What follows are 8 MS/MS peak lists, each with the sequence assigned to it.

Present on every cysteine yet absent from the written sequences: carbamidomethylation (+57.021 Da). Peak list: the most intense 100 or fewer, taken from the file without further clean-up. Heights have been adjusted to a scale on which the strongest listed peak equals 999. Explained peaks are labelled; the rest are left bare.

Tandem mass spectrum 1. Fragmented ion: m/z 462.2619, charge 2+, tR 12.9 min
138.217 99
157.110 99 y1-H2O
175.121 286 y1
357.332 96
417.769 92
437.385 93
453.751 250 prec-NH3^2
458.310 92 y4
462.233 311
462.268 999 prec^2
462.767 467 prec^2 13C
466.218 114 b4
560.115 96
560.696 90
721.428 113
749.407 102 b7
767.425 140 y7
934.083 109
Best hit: RHGDVIAR
Posterior probability: 0.90

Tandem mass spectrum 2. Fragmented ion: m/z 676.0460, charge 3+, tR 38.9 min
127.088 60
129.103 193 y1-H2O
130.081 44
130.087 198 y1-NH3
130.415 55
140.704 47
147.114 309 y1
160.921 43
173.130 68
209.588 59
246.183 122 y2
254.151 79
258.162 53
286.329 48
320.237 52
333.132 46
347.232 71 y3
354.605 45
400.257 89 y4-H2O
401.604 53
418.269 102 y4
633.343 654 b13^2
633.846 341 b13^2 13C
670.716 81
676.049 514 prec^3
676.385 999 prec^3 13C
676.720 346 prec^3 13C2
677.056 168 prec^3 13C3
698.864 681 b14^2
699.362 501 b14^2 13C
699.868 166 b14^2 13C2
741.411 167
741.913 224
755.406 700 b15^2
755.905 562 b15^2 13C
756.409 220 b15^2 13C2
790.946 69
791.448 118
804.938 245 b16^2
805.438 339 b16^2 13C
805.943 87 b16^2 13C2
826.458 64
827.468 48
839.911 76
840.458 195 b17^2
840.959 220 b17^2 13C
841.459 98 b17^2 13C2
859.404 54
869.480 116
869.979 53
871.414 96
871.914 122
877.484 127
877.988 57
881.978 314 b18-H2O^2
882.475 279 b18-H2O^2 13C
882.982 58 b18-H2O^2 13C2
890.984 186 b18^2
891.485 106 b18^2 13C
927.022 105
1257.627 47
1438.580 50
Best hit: GRLNRLPAAGSGDMIVATVK
Posterior probability: 0.90

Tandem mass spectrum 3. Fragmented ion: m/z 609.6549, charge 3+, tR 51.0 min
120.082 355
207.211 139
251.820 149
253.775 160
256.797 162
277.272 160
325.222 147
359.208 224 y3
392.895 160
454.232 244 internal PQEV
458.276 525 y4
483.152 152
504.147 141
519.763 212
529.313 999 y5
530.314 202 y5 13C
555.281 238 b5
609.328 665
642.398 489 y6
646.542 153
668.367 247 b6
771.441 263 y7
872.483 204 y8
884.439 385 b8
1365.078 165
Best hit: TPQEVITDATEIAVSPR
Posterior probability: 0.99

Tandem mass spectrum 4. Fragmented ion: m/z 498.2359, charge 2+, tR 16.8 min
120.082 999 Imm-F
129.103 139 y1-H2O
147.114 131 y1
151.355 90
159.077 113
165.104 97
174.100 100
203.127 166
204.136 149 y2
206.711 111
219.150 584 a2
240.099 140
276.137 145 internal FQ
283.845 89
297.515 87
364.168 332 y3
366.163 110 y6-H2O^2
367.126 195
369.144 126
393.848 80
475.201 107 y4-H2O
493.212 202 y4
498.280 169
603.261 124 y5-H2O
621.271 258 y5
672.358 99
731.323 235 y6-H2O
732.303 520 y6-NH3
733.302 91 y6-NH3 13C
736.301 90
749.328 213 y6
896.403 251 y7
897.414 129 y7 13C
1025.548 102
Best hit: VFQQECGK
Posterior probability: 0.99

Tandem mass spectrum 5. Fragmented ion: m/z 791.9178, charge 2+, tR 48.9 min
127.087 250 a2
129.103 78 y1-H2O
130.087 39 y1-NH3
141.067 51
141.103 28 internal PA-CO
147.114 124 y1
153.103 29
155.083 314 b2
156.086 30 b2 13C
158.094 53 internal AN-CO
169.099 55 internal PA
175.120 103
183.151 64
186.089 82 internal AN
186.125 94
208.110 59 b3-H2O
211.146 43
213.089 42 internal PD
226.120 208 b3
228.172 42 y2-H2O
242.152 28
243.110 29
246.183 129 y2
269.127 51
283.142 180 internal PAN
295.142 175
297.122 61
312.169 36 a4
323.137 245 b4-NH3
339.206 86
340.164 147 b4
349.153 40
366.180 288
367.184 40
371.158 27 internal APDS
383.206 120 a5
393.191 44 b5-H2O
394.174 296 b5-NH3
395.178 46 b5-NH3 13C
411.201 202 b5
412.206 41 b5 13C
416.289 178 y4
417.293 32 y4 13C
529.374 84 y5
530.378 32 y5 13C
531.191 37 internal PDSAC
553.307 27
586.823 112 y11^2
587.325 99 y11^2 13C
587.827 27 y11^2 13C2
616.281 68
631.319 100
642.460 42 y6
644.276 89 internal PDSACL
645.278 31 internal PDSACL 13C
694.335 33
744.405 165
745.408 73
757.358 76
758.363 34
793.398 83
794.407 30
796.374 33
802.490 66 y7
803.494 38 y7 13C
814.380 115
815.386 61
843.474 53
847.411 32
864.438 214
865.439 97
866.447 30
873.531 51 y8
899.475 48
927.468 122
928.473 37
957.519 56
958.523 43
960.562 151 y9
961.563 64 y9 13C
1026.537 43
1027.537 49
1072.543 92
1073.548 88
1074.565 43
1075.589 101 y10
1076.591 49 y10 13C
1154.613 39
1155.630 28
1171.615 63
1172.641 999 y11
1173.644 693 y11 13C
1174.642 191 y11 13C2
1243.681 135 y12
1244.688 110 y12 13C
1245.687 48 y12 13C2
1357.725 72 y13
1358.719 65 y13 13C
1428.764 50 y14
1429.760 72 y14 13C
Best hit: GPANAPDSACLLGIVK
Posterior probability: 0.99

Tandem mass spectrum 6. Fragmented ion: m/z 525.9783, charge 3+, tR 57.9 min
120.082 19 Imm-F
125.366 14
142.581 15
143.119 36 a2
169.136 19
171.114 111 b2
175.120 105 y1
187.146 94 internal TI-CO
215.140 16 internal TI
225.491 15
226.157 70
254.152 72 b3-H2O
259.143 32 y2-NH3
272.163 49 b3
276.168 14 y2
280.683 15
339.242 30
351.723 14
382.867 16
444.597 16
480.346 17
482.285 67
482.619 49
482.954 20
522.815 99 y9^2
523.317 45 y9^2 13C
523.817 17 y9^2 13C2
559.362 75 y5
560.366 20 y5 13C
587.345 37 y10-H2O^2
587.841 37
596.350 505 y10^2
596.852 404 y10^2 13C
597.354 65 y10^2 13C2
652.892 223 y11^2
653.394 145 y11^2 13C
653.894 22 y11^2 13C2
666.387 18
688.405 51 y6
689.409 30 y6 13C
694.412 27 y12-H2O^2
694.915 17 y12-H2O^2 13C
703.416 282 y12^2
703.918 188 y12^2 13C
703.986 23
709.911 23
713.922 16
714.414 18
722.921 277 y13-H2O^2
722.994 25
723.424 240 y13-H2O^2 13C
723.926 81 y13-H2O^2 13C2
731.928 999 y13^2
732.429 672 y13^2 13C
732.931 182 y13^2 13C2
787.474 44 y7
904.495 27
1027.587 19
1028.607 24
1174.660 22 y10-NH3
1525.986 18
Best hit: IGTIFTRVEGLLTR
Posterior probability: 0.99

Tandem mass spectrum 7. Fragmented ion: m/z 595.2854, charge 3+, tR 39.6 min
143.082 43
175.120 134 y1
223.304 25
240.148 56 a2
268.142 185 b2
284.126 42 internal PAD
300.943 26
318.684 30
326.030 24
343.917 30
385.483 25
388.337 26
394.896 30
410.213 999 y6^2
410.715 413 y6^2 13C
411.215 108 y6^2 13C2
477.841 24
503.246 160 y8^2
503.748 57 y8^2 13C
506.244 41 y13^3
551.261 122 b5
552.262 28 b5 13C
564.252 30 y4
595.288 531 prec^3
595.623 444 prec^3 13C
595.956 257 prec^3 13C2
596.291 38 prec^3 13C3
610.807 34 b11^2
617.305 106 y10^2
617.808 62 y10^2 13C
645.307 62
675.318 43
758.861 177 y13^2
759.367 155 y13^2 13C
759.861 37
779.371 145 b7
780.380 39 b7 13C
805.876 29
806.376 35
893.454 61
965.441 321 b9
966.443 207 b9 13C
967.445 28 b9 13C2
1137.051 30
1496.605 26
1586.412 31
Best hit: [Gln->pyro-Glu]-QRPADIDADVREMER
Posterior probability: 0.99

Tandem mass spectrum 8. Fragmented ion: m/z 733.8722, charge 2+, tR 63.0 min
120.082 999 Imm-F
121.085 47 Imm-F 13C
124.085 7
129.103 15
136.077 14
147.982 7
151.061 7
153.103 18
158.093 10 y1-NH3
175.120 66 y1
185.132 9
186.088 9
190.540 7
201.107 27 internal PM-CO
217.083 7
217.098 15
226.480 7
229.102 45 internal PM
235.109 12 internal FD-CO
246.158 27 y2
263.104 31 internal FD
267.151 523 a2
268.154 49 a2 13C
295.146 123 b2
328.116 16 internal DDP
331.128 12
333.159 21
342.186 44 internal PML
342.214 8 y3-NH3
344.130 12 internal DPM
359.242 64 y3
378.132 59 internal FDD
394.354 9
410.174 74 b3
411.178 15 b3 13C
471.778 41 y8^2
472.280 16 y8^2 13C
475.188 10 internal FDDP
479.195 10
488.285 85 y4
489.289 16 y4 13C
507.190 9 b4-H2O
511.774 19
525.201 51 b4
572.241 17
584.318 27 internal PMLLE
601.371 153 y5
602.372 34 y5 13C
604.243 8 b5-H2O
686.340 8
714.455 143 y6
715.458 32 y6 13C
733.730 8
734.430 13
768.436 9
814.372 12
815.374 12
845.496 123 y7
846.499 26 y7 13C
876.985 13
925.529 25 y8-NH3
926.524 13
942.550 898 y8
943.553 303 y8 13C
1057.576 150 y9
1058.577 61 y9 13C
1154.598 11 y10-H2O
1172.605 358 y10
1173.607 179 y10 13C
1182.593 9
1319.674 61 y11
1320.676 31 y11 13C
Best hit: FFDDPMLLELAR
Posterior probability: 0.99

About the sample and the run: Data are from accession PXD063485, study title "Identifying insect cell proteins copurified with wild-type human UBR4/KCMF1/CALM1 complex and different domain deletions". The sample material stems from Trichoplusia ni. Human UBR4/KCMF1/CALM1 E4 ubiquitin ligase complexes (wild type and deletions of the KCMF1 ZZ-DZB domain, the UBR4 BS2 domain or the UBR4 UBL domain) were purified from insect cells. LC-MS identified insect proteins that copurify with the complexes, looking for proteins lost on domain deletion. Digests with three proteases were used to map the native N-termini of the copurified proteins. Each run is a combined search result covering several complex variants. Conditions of this sample: strain: High Five cells; material: purified recombinant human UBR4/KCMF1/CALM1 complex with copurified insect proteins; extract: HisTrap affinity and size-exclusion purification. Protease for the digest: trypsin. The fragmentation method was HCD, and the measurements were made on Orbitrap Exploris 480.